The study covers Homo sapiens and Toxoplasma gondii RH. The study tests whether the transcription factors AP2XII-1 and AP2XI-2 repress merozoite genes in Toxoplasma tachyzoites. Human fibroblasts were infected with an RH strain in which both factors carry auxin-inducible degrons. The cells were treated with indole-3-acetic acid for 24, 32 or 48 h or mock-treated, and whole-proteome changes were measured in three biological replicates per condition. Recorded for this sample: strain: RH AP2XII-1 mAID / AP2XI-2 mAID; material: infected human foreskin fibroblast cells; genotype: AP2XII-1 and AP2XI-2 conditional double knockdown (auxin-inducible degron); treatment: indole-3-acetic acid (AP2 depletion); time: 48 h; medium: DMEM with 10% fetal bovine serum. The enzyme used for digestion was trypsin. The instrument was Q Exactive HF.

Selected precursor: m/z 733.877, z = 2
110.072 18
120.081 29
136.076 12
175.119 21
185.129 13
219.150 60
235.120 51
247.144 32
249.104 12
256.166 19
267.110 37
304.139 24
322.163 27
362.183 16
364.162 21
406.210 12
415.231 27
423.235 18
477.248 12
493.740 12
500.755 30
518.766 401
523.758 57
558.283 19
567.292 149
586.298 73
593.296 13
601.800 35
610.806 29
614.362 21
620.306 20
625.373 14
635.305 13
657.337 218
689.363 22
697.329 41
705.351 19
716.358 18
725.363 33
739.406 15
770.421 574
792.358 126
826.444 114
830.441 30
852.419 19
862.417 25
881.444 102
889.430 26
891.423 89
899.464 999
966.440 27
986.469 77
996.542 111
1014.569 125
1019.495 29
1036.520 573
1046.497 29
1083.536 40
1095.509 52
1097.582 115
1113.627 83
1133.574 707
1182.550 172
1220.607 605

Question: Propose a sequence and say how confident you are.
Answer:
1) FVSPHELAYTFR, 0.99

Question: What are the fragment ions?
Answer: H immonium 110.072, F immonium 120.081, Y immonium 136.076, y1 175.119, int. LA 185.129, a2 219.150, int. PH 235.120, b2 247.144, int. HE 267.110, int. PHE 364.162, y3-NH3 406.210, y3 423.235, int. PHEL 477.248, y8^2+ 518.766, y9-H2O^2+ 558.283, y9^2+ 567.292, y4 586.298, y10-H2O^2+ 601.800, y10^2+ 610.806, y5 657.337, b6 697.329, precursor-NH3^2+ 725.363, y6 770.421, b8 881.444, y7 899.464, y8-NH3 1019.495, y8 1036.520, y9 1133.574, y10 1220.607

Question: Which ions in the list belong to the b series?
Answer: b2, b6 and b8.

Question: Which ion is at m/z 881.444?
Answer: What appears at m/z 881.444 is b8, namely the first 8 residues (FVSPHELA), charge 1+.

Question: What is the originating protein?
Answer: Thioredoxin reductase (BN1205_093780, B6KA42, Toxoplasma gondii), residues 282 to 293.